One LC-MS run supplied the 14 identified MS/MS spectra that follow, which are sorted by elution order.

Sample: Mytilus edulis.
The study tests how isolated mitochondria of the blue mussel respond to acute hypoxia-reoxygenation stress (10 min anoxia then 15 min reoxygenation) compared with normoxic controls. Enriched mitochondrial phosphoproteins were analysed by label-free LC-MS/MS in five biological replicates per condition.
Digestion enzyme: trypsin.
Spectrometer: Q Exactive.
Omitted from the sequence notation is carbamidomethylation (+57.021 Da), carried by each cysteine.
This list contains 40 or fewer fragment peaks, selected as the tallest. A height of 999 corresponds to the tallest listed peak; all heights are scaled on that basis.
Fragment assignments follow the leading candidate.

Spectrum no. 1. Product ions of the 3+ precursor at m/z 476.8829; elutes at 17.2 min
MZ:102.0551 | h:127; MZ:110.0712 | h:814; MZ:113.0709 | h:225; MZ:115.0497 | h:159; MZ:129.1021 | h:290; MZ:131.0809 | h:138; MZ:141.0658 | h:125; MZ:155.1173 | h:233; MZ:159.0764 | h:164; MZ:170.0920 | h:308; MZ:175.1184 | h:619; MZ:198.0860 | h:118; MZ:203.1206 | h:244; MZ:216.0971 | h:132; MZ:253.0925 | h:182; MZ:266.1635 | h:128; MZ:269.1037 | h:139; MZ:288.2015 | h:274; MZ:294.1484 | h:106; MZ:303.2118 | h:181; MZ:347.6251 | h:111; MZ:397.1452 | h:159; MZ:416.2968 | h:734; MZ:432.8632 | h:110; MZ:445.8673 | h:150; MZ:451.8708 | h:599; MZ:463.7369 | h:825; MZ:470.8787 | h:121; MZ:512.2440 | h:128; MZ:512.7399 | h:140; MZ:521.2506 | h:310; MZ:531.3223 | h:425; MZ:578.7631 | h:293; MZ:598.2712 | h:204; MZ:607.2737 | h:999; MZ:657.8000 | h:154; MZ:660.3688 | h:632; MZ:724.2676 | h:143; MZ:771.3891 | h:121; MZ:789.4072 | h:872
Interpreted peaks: 102.0551: E immonium | 110.0712: H immonium | 115.0497: b_2 | 131.0809: internal-GT-CO | 141.0658: internal-GT-H2O | 159.0764: internal-GT | 175.1184: y_1 | 198.0860: b_3-H2O | 216.0971: b_3 | 253.0925: internal-DH | 266.1635: y_4++ | 288.2015: y_2 | 416.2968: y_3 | 463.7369: y_7++ | 470.8787: parent-H2O+++ | 512.2440: y_8-H2O++ | 512.7399: y_8-NH3++ | 521.2506: y_8++ | 531.3223: y_4 | 578.7631: y_9++ | 598.2712: y_10-H2O++ | 607.2737: y_10++ | 657.8000: y_11++ | 660.3688: y_5 | 789.4072: y_6
Rank 1: GGTGDDHEEDKLR (very high)
Cleavages seen: 11 of 12
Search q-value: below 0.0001
Protein: Guanine nucleotide-binding protein G(s) subunit alpha (MEDL_2526, A0A8S3PWI3)
Neutral mass: 1427.627 Da

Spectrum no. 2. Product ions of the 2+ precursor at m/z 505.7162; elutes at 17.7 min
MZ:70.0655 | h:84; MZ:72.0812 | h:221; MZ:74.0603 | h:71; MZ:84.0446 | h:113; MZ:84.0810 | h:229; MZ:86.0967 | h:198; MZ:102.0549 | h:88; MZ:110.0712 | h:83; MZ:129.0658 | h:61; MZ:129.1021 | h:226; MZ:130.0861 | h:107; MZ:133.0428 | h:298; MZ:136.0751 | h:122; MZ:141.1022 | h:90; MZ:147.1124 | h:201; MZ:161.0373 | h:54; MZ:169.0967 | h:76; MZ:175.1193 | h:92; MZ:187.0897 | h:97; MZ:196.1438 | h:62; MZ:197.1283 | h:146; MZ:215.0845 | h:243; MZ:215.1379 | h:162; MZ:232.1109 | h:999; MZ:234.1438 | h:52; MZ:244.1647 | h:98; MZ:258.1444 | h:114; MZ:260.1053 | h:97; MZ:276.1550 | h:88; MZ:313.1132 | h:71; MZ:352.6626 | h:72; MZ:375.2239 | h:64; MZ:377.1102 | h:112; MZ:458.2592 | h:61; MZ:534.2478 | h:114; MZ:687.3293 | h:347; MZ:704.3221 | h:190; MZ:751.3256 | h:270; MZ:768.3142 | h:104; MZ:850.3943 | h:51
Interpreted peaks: 72.0812: V immonium | 84.0446: E-H2O immonium | 84.0810: K-NH3 immonium | 102.0549: E immonium | 129.1021: y_1-H2O | 130.0861: y_1-NH3 | 133.0428: a_1 | 147.1124: y_1 | 232.1109: a_2 | 258.1444: y_2-H2O | 260.1053: b_2 | 276.1550: y_2 | 375.2239: y_3 | 377.1102: internal-NDM(ox) | 458.2592: y_4-CH4SO | 687.3293: y_6-CH4SO | 751.3256: y_6 | 850.3943: y_7
Rank 1: CVNDM(ox)VEK (very high)
Cleavages seen: 5 of 7
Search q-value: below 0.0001
Neutral mass: 1009.418 Da

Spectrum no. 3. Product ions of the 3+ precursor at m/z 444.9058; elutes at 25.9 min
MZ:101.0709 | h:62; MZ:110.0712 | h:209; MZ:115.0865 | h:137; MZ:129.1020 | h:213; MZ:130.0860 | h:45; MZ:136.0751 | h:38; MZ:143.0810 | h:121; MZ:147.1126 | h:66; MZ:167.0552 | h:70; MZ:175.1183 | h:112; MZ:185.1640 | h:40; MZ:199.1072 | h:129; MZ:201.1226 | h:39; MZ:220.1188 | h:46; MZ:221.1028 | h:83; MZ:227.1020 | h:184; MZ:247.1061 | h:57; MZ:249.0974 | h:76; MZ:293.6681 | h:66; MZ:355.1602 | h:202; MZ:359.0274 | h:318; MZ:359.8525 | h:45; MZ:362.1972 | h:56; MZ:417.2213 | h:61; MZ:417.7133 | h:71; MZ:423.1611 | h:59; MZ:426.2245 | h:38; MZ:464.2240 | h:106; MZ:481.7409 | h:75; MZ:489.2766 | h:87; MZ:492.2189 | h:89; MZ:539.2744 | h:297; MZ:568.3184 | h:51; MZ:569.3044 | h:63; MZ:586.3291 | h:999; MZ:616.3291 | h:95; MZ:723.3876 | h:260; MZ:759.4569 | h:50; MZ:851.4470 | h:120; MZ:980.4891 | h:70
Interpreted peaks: 101.0709: Q immonium | 110.0712: H immonium | 115.0865: a_2 | 143.0810: b_2 | 175.1183: y_1 | 199.1072: internal-PT | 227.1020: internal-PE | 293.6681: y_5++ | 355.1602: internal-PEQ | 359.8525: y_9+++ | 362.1972: y_6++ | 417.2213: y_7-H2O++ | 417.7133: y_7-NH3++ | 426.2245: y_7++ | 464.2240: internal-QHPT | 481.7409: y_8-H2O++ | 489.2766: y_4 | 492.2189: internal-PEQH | 539.2744: y_9++ | 568.3184: y_5-H2O | 569.3044: y_5-NH3 | 586.3291: y_5 | 723.3876: y_6 | 851.4470: y_7 | 980.4891: y_8
Rank 1: AAIPEQHPTNVR (very high)
Cleavages seen: 8 of 11
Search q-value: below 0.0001
Protein: NRCAM (MEDL_64353, A0A8S3VCR4)
Neutral mass: 1331.696 Da

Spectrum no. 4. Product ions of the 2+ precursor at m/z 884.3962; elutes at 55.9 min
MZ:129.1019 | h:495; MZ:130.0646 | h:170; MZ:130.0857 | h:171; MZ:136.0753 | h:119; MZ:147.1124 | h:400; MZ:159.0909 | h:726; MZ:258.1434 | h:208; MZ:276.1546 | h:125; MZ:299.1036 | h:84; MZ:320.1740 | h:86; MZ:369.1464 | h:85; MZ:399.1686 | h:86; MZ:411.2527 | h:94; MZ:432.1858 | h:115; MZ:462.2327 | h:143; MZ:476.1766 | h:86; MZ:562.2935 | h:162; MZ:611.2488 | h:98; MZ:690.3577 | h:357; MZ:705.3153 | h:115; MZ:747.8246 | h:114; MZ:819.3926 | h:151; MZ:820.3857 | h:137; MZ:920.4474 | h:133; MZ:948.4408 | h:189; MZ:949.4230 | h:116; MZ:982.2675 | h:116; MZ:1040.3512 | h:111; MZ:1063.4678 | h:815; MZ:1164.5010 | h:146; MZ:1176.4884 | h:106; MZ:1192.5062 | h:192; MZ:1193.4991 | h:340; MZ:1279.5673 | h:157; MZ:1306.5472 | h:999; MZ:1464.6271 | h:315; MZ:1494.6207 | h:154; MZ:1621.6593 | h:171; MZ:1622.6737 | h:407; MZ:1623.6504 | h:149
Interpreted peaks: 129.1019: y_1-H2O | 130.0857: y_1-NH3 | 136.0753: Y immonium | 147.1124: y_1 | 159.0909: W immonium | 258.1434: y_2-H2O | 276.1546: y_2 | 320.1740: b_2 | 432.1858: b_3-NH3 | 462.2327: y_3 | 562.2935: b_4 | 690.3577: b_5 | 705.3153: y_5 | 819.3926: b_6 | 920.4474: a_7 | 948.4408: b_7 | 1063.4678: b_8 | 1192.5062: b_9 | 1306.5472: b_10 | 1621.6593: b_12
Rank 1: YREIQEEDENWEK (very high)
Cleavages seen: 10 of 12
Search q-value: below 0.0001
Protein: Vacuolar protein sorting-associated protein 35 (MEDL_10912, A0A8S3QNE7)
Neutral mass: 1766.778 Da

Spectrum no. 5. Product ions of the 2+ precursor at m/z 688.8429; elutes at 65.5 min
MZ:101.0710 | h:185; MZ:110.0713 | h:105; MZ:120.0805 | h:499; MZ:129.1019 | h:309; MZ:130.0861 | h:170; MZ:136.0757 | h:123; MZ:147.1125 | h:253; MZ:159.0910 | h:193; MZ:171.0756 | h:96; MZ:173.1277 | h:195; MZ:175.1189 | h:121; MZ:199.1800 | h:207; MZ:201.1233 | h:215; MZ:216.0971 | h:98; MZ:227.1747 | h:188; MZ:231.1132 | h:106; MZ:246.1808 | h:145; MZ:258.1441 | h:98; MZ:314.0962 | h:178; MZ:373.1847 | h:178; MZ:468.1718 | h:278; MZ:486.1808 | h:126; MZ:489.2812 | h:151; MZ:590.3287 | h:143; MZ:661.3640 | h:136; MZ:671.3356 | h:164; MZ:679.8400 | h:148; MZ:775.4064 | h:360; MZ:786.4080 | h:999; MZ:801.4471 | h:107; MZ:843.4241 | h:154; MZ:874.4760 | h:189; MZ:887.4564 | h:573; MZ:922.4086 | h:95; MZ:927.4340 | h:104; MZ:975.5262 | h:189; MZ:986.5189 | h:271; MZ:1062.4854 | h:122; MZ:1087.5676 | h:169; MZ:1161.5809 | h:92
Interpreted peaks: 101.0710: a_1 | 129.1019: y_1-H2O | 130.0861: y_1-NH3 | 147.1125: y_1 | 159.0910: W immonium | 216.0971: b_2 | 246.1808: y_2 | 314.0962: b_3-NH3 | 486.1808: b_5-NH3 | 489.2812: y_4 | 590.3287: y_5 | 661.3640: y_6 | 679.8400: parent-H2O++ | 775.4064: y_7 | 874.4760: y_8 | 975.5262: y_9 | 1161.5809: y_11
Rank 1: QSDATVNATGWVK (very high)
Cleavages seen: 9 of 12
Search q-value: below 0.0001
Neutral mass: 1375.671 Da

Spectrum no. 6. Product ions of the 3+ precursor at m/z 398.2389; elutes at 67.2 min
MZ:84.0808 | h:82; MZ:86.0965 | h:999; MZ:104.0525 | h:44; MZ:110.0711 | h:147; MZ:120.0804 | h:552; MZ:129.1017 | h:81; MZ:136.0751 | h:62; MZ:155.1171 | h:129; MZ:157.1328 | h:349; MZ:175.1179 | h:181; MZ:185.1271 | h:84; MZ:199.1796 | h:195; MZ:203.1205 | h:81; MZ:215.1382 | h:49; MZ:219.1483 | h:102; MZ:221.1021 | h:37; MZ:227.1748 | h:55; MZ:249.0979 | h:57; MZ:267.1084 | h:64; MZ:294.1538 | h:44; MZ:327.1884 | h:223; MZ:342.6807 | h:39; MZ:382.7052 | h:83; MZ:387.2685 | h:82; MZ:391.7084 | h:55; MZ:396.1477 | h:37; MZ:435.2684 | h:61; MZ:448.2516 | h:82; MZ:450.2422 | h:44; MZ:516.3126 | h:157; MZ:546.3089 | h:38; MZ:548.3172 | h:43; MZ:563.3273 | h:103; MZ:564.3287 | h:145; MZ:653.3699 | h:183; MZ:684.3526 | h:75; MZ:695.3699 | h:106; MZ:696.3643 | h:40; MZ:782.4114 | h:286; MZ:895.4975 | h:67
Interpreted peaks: 86.0965: L/I immonium | 110.0711: H immonium | 157.1328: a_2 | 175.1179: y_1 | 185.1271: b_2 | 199.1796: internal-LI-CO | 227.1748: internal-LI | 249.0979: internal-EH-H2O | 267.1084: internal-EH | 327.1884: y_5++ | 382.7052: y_6-H2O++ | 387.2685: y_3 | 391.7084: y_6++ | 396.1477: internal-EHE | 448.2516: y_7++ | 516.3126: y_4 | 653.3699: y_5 | 782.4114: y_6 | 895.4975: y_7
Rank 1: ALIIEHELVR (very high)
Cleavages seen: 7 of 9
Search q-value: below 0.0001
Protein: TROVE2 (MEDL_36844, A0A8S3SZ51)
Neutral mass: 1191.695 Da

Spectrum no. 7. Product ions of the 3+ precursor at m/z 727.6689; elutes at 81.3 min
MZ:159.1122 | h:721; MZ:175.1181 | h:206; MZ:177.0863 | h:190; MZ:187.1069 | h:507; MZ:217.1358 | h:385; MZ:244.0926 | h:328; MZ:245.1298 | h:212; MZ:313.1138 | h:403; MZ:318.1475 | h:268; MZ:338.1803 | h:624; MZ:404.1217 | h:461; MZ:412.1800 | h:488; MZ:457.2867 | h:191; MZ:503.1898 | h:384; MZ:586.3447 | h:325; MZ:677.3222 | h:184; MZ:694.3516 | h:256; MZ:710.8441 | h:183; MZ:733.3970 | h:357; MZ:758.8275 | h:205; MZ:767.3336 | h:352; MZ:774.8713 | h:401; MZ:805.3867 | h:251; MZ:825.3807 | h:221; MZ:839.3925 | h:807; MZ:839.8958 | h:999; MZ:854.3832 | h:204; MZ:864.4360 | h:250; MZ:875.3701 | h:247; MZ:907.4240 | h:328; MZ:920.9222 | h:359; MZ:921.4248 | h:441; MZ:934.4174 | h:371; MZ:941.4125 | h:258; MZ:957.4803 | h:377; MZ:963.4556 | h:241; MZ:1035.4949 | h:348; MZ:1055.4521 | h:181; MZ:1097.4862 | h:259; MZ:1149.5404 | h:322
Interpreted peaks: 175.1181: y_1 | 338.1803: y_2 | 677.3222: y_5-NH3 | 694.3516: y_5 | 854.3832: y_6 | 941.4125: y_7 | 963.4556: b_8 | 1055.4521: y_8
Rank 1: KFVEVMNDYNSCQIDYR (high)
Cleavages seen: 7 of 16
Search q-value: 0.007
Protein: STX1A (MEDL_1266, A0A8S3PPB4)
Neutral mass: 2179.985 Da
Likely also present: SVMITDGPDDNGNMFERPGK, 3+, precursor 727.33. Ions: 187.1069: b_2 | 318.1475: b_3 | 457.2867: y_4 | 733.3970: y_6 | 864.4360: y_7 | 1035.4949: y_9 | 1149.5404: y_10

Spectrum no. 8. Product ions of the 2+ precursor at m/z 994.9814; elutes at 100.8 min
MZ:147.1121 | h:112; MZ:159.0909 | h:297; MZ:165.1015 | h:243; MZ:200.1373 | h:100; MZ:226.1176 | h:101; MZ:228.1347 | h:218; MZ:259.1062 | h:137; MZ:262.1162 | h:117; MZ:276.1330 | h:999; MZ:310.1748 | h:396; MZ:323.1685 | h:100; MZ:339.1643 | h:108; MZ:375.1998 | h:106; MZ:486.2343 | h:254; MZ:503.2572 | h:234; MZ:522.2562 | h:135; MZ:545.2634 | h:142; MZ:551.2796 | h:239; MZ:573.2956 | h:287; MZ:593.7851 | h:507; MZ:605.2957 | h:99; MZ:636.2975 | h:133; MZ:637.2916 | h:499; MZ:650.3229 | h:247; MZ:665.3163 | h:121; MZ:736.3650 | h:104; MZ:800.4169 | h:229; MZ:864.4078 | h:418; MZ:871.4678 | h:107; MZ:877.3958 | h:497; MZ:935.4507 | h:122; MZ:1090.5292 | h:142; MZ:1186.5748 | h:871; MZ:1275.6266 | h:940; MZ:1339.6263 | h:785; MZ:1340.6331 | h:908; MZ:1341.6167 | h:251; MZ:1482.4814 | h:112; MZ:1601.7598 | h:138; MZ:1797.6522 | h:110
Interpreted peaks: 147.1121: y_1 | 228.1347: internal-GAV | 259.1062: b_2-NH3 | 276.1330: b_2 | 375.1998: internal-LNF | 486.2343: b_4-NH3 | 503.2572: b_4 | 573.2956: y_5-CH4SO | 637.2916: y_5 | 650.3229: b_5 | 736.3650: y_6 | 800.4169: y_8-CH4SO | 864.4078: y_8 | 935.4507: y_9 | 1275.6266: y_13-CH4SO | 1339.6263: y_13 | 1340.6331: y_13 isotope
Rank 1: FQLNFPGSYAGAVTQNM(ox)K (high)
Cleavages seen: 8 of 17
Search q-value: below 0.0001
Neutral mass: 1987.948 Da

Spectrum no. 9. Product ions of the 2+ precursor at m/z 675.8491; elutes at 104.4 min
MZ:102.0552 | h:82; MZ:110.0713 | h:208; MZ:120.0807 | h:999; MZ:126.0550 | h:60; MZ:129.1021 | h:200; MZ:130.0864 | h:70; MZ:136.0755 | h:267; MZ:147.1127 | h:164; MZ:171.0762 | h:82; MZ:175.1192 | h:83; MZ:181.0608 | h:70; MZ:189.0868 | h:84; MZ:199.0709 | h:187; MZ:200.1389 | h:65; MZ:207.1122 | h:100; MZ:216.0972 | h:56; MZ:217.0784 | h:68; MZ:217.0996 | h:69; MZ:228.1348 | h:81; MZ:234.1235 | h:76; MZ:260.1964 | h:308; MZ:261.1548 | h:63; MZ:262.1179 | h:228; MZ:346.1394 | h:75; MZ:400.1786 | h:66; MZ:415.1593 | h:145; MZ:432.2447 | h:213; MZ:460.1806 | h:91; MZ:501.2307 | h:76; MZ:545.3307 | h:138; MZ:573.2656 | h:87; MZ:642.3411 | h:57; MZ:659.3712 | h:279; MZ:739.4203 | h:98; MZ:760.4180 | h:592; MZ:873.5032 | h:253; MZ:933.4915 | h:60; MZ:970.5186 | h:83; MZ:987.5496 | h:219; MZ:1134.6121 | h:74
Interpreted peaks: 102.0552: a_1 | 120.0807: F immonium | 129.1021: y_1-H2O | 130.0864: y_1-NH3 | 147.1127: y_1 | 189.0868: a_2 | 199.0709: b_2-H2O | 200.1389: internal-NL-CO | 216.0972: internal-TN | 217.0784: b_2 | 228.1348: internal-NL | 234.1235: internal-FN-CO | 260.1964: y_2 | 262.1179: internal-FN | 346.1394: b_3-H2O | 432.2447: y_4 | 460.1806: b_4-H2O | 545.3307: y_5 | 573.2656: b_5-H2O | 642.3411: y_6-NH3 | 659.3712: y_6 | 760.4180: y_7 | 873.5032: y_8 | 970.5186: y_9-NH3 | 987.5496: y_9 | 1134.6121: y_10
Rank 1: ESFNLTNLGDLK (very high)
Cleavages seen: 9 of 11
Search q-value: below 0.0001
Protein: phosphoenolpyruvate carboxykinase (GTP) (MEDL_62370, A0A8S3UYT5)
Neutral mass: 1349.684 Da

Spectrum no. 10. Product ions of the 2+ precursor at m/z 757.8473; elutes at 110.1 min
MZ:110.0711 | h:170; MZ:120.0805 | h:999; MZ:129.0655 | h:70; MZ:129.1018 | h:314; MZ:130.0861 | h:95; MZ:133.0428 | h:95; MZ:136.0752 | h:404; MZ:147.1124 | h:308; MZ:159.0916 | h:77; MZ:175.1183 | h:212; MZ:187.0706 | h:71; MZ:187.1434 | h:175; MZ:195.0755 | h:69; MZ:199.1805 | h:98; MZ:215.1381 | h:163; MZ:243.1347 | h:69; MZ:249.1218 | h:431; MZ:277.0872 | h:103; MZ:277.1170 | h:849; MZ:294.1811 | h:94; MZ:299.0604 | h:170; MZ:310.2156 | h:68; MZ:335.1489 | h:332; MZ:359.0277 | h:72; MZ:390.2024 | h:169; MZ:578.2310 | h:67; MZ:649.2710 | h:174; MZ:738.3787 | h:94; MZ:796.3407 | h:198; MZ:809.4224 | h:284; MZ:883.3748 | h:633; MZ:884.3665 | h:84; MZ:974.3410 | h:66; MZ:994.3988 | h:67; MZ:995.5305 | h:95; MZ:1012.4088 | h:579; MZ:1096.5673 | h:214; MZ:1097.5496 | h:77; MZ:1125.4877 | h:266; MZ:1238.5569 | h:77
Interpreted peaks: 120.0805: F immonium | 133.0428: C(cam) immonium | 175.1183: y_1 | 215.1381: internal-EL-CO | 243.1347: internal-EL | 249.1218: a_2 | 277.1170: b_2 | 335.1489: y_2 | 390.2024: b_3 | 578.2310: y_4 | 649.2710: y_5 | 796.3407: y_6 | 883.3748: y_7 | 994.3988: y_8-H2O | 1012.4088: y_8 | 1125.4877: y_9
Rank 1: FELIESFAQDCR (very high)
Cleavages seen: 9 of 11
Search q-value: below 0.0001
Protein: Pentatricopeptide repeat-containing protein (MEDL_7014, A0A8S3QDA2)
Neutral mass: 1513.680 Da

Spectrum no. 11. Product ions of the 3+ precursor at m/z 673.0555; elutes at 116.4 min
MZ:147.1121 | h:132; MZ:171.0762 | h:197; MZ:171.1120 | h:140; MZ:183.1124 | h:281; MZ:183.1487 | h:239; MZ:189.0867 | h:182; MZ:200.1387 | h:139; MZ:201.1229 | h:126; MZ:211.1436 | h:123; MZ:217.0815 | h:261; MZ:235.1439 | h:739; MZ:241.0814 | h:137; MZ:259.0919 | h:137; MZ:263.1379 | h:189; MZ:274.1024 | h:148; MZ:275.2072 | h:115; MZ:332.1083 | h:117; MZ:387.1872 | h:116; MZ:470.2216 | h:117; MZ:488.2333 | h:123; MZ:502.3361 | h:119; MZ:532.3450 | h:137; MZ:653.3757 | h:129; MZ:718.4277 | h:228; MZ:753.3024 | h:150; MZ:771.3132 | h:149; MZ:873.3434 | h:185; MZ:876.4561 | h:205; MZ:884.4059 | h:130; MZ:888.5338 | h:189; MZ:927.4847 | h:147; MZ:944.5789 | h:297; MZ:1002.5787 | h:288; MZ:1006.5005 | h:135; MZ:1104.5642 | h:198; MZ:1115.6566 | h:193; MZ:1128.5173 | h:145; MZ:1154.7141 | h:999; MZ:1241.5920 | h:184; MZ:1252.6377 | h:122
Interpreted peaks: 147.1121: y_1 | 235.1439: a_2 | 263.1379: b_2 | 274.1024: internal-SEG | 275.2072: y_2 | 387.1872: internal-SEGL | 502.3361: y_4 | 944.5789: y_8 | 1154.7141: y_10
Rank 1: YVTSEGLIPITELVNLKK (high)
Cleavages seen: 6 of 17
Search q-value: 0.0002
Neutral mass: 2016.145 Da

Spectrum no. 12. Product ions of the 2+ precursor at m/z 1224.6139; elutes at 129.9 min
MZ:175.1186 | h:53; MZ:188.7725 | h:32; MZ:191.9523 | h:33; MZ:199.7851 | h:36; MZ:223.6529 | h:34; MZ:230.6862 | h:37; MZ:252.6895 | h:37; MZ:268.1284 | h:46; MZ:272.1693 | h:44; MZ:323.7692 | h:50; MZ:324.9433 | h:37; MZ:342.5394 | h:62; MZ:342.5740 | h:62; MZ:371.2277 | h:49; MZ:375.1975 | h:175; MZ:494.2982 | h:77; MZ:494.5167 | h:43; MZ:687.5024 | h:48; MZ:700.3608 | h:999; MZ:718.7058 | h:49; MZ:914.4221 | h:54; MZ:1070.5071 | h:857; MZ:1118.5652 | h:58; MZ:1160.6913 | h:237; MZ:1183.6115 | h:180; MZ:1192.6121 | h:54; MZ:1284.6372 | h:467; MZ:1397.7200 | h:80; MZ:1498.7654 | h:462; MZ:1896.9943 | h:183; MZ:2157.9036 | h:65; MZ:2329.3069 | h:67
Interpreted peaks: 175.1186: y_1 | 375.1975: y_3 | 700.3608: y_6 | 1070.5071: y_10 | 1284.6372: y_12 | 1397.7200: y_13 | 1498.7654: y_14 | 1896.9943: y_18
Rank 1: YDVSSPSTITITLPGTDPLDAER (high)
Cleavages seen: 8 of 22
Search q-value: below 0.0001
Protein: Transmembrane protein 115 (MEDL_11349, A0A8S3QI62)
Neutral mass: 2447.213 Da

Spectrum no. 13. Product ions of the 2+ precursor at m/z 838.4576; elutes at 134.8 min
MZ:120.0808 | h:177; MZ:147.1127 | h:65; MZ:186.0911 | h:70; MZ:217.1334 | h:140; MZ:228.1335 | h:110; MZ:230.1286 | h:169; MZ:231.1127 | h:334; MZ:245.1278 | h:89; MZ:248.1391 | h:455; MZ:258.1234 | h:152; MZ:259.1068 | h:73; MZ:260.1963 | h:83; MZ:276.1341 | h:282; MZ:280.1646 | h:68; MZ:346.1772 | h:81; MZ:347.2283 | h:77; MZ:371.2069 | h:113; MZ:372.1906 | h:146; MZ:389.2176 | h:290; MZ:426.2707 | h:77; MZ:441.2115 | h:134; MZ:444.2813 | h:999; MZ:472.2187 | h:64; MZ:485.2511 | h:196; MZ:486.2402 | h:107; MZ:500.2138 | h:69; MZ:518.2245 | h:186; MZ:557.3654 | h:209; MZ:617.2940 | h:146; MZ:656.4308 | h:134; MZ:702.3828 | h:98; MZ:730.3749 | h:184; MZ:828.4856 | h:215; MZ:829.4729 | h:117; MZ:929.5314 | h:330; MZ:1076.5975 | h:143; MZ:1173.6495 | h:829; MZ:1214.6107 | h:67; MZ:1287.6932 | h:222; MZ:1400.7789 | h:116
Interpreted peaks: 120.0808: F immonium | 147.1127: y_1 | 217.1334: internal-PF-CO | 228.1335: internal-LN | 245.1278: internal-PF | 248.1391: a_2 | 258.1234: b_2-H2O | 259.1068: b_2-NH3 | 260.1963: y_2 | 276.1341: b_2 | 346.1772: internal-PFT | 347.2283: y_3 | 371.2069: b_3-H2O | 372.1906: b_3-NH3 | 389.2176: b_3 | 426.2707: y_4-H2O | 444.2813: y_4 | 485.2511: b_4-H2O | 518.2245: internal-PFTGD | 557.3654: y_5 | 617.2940: internal-PFTGDV | 656.4308: y_6 | 828.4856: y_8 | 929.5314: y_9 | 1076.5975: y_10 | 1173.6495: y_11 | 1214.6107: b_11-H2O | 1287.6932: y_12 | 1400.7789: y_13
Rank 1: QFLNPFTGDVLPSLK (very high)
Cleavages seen: 12 of 14
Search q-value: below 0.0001
Protein: Small ribosomal subunit protein mS40 (MEDL_67571, A0A8S3VE35)
Neutral mass: 1674.901 Da

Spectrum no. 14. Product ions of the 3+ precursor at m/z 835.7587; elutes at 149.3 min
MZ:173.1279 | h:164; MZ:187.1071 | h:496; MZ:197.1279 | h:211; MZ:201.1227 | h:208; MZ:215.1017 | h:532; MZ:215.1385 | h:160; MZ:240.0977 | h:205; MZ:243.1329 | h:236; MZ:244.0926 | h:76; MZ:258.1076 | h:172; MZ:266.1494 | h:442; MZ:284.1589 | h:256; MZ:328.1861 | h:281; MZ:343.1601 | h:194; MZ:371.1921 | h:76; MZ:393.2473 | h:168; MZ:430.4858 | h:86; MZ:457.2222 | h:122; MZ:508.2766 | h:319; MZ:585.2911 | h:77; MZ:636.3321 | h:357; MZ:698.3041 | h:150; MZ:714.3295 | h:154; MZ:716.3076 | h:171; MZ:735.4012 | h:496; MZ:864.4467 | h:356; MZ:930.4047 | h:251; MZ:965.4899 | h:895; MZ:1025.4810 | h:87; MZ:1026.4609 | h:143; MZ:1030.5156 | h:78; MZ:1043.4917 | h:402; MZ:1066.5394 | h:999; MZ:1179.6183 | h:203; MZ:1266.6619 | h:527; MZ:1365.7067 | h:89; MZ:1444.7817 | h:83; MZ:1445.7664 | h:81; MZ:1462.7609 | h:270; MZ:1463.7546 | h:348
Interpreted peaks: 173.1279: internal-SL-CO | 187.1071: a_2 | 197.1279: y_3++ | 201.1227: internal-SL | 215.1017: b_2 | 215.1385: internal-LT | 240.0977: internal-EQ-H2O | 243.1329: internal-LE | 244.0926: internal-QD | 258.1076: internal-EQ | 266.1494: internal-PVS-H2O | 284.1589: internal-PVS | 328.1861: b_3 | 343.1601: internal-VQD | 371.1921: internal-LEQ | 393.2473: y_3 | 457.2222: b_4 | 508.2766: y_4 | 585.2911: b_5 | 636.3321: y_5 | 714.3295: b_6 | 735.4012: y_6 | 864.4467: y_7 | 930.4047: b_8 | 965.4899: y_8 | 1025.4810: b_9-H2O | 1026.4609: b_9-NH3 | 1043.4917: b_9 | 1066.5394: y_9 | 1179.6183: y_10 | 1266.6619: y_11 | 1365.7067: y_12 | 1444.7817: y_13-H2O | 1445.7664: y_13-NH3 | 1462.7609: y_13 | 1463.7546: y_13 isotope
Rank 1: DVLEQETDLPVSLTTEVQDFVK (very high)
Cleavages seen: 17 of 21
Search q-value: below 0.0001
Neutral mass: 2504.254 Da